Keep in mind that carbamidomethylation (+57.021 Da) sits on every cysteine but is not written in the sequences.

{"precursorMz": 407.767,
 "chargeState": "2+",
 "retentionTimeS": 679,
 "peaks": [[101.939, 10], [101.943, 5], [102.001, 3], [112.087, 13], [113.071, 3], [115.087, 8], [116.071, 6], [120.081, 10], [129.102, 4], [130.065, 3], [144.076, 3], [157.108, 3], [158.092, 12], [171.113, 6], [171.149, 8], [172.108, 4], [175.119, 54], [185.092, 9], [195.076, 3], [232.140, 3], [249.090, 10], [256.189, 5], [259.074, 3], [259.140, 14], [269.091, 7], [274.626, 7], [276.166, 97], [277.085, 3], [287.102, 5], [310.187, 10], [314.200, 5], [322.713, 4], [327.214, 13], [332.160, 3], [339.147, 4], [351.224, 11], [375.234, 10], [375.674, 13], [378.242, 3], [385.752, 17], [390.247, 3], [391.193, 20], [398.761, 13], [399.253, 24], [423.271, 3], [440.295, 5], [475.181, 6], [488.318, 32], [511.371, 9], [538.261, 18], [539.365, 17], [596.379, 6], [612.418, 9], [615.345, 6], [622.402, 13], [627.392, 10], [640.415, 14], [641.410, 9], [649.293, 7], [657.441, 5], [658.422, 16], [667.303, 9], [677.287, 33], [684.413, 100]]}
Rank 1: IGRLVTR 0.70 or LGRLVTR 0.25
Annotated peaks (top candidate): 175.119 y1+, 276.166 y2+, 375.234 y3+, 488.318 y4+, 322.713 y5++, 351.224 y6++, 171.113 b2+, 327.214 b3+, 440.295 b4+, 539.365 b5+, 640.415 b6+, 157.108 y1-H2O+, 158.092 y1-NH3+, 259.140 y2-NH3+, 627.392 y5-NH3+, 314.200 y5-NH3++, 684.413 y6-NH3+, 310.187 b3-NH3+, 423.271 b4-NH3+, 622.402 b6-H2O+, 511.371 a5+, 612.418 a6+, 398.761 precursor-H2O++, 399.253 precursor-NH3++, 112.087 Imm-R-NH3

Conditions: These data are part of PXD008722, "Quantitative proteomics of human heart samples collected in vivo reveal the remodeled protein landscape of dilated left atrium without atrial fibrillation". Biological source: Homo sapiens. Conditions of this sample: material: right atrium biopsy; clinical group: mitral valve regurgitation; fraction: 11. Proteins were proteolysed with trypsin. MS instrument: Q Exactive | fragmentation: HCD.